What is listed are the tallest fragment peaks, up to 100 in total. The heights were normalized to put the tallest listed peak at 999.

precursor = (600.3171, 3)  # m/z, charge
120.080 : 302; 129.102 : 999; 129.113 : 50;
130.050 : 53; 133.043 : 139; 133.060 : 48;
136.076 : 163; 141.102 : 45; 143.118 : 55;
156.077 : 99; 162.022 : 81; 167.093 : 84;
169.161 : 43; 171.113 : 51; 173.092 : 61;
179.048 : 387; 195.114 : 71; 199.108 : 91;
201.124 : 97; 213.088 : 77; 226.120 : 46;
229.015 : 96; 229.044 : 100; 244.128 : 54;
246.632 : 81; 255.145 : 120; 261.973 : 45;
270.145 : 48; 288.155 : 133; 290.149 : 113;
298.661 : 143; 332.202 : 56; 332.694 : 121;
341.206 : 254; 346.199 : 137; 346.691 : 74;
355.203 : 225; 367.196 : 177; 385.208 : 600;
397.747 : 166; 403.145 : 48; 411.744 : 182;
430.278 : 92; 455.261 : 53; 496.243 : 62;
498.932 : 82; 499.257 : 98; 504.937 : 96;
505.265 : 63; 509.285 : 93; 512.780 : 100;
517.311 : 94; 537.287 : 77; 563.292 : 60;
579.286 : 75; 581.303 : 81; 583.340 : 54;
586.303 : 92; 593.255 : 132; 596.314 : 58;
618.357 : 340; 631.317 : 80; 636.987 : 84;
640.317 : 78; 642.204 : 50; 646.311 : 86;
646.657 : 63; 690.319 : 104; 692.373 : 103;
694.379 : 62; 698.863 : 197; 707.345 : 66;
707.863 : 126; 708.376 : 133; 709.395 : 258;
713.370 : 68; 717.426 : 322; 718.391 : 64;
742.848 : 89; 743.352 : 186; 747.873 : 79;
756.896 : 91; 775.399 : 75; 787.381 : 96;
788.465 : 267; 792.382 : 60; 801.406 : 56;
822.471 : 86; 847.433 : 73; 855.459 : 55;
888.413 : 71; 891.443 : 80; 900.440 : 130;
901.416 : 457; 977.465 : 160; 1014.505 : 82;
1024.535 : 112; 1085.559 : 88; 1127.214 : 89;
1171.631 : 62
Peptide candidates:
  KSVH[+57.0215]SLISDFKDPPTA (leaning, 70%)
  another sequence or form (doubtful, 30%)
Fragment assignments: 120.080 F immonium, 173.092 y2-H2O, 199.108 b2-NH3, 246.632 b4-NH3^2+, 255.145 b4^2+, 270.145 y3-H2O, 288.155 y3, 290.149 b5-NH3^2+, 298.661 b5^2+, 346.199 b6-H2O^2+, 346.691 b6-NH3^2+, 355.203 b6^2+, 367.196 y4-H2O, 385.208 y4, 411.744 b7^2+, 455.261 b8^2+, 509.285 b4, 512.780 b9^2+, 579.286 b5-NH3, 586.303 b10^2+, 596.314 b5, 692.373 b6-NH3, 698.863 b12-H2O^2+, 707.863 b12^2+, 709.395 b6, 747.873 b13-NH3^2+, 775.399 y7, 822.471 b7, 855.459 b15^2+, 977.465 y9, 1024.535 b9, 1171.631 b10

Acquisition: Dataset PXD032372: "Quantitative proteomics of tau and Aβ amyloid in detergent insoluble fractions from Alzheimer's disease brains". This one is from Homo sapiens. 1% sarkosyl extraction of frontal cortex, 100,000g pellet, trypsin or Lys-N digestion, stable isotope labelled standards, label-free LC-MS/MS on Orbitrap. Sample conditions: material: frontal cortex; clinical group: Alzheimer's disease. The protease here was Lys-N. Fragmentation by HCD; spectra measured on Orbitrap Eclipse.